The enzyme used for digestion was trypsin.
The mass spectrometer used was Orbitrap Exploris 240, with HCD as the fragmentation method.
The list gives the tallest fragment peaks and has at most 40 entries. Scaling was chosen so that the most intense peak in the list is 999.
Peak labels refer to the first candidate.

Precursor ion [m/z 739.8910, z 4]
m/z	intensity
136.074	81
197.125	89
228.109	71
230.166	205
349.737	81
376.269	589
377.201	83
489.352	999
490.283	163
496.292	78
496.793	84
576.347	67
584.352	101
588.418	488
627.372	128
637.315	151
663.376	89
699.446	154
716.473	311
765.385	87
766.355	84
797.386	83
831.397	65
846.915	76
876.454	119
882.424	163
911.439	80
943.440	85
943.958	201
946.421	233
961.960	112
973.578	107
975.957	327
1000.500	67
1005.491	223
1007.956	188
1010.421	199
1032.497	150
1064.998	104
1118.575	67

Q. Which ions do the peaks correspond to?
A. 136.074 Y immonium, 230.166 whole tag, 376.269 y1, 377.201 b1, 489.352 y2, 490.283 b2, 584.352 int(PEK(+229.16)), 588.418 y3, 637.315 b3, 699.446 y4-NH3, 716.473 y4, 766.355 b4, 797.386 b9(2+), 831.397 b5-CH4SO, 876.454 int(PEK(+229.16)YE), 943.440 b11(2+), 946.421 b6-CH4SO, 1005.491 int(PEK(+229.16)YEE), 1007.956 b12(2+), 1010.421 b6

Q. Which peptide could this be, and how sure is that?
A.
1. (+229.16)-M(+15.99)LM(+15.99)EEDPEK(+229.16)YEELLQVIK(+229.16), probability 99%

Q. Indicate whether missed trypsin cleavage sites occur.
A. Missed cleavages: 1; C-terminal to K9.

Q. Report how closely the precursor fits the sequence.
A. Referenced to the computed m/z of 739.9021, the error is -15.0 ppm.

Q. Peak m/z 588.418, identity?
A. The ion y3 accounts for m/z 588.418: the last 3 residues (VIK), charge 1+.

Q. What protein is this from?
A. NADPH-dependent 3-demethoxyubiquinone 3-hydroxylase, mitochondrial (Coq7, P97478), residues 155 to 172.